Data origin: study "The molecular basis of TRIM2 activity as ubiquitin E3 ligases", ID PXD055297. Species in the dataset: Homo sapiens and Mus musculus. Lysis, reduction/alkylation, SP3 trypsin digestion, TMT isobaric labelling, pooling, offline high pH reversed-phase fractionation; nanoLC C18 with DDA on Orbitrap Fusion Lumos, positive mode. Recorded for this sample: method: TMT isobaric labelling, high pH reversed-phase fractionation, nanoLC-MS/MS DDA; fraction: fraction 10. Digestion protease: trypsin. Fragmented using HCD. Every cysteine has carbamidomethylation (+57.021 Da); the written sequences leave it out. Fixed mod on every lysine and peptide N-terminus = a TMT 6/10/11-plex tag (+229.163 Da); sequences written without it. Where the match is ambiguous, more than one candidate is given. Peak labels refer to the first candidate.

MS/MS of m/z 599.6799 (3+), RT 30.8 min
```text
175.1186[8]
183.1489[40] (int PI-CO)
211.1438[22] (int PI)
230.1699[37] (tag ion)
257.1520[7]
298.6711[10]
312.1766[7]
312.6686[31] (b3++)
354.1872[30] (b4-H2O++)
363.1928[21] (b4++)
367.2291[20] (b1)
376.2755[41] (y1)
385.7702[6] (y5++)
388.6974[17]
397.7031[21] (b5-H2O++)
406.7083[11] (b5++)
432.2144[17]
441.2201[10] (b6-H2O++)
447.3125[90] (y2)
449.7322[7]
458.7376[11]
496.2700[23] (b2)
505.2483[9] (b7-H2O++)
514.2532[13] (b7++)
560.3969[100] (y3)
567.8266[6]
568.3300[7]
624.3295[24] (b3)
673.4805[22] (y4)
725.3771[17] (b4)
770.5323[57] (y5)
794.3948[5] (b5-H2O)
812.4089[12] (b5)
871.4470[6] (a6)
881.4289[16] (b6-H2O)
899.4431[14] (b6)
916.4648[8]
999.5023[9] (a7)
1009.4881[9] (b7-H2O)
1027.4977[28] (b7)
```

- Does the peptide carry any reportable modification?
  No modifications to list.

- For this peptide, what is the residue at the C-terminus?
  K, lysine.

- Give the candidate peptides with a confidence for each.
  HEQTSSQPIIAK
Certainty: 99%

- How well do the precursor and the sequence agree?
  Calculated m/z: 599.6805; error: -1.1 ppm.

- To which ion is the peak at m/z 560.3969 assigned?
  The peak at m/z 560.3969 is the ion y3, which here means the last 3 residues (IAK), charge 1+.

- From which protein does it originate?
  Mitogen-activated protein kinase kinase kinase 4 (Map3k4, O08648, Mus musculus), residues 965 to 976; it is shared, with other genes numbering 1.